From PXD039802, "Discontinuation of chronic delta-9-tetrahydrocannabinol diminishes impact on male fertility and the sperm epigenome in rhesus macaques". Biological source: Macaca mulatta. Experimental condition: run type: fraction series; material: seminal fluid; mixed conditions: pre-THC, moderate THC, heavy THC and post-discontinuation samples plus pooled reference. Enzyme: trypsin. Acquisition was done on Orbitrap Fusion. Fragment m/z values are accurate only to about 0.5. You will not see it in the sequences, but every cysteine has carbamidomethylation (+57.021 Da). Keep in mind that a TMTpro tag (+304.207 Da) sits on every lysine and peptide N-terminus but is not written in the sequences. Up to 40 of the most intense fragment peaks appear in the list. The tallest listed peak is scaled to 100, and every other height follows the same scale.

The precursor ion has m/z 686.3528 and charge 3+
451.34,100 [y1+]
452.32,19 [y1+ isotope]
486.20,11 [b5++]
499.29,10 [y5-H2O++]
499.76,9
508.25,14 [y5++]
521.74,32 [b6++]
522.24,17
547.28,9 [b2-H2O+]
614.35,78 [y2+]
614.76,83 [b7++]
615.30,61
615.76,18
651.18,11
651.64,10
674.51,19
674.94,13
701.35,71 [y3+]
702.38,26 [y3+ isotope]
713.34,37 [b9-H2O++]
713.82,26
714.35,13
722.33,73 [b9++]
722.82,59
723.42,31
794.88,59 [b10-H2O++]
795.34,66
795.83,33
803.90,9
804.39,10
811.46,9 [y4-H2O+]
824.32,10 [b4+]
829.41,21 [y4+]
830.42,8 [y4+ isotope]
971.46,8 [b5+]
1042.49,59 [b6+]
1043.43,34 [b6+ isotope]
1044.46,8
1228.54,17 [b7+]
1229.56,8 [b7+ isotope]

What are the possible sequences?
EMMQFAWQSYK (high)

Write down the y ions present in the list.
y1, y2, y3, y4 and y5.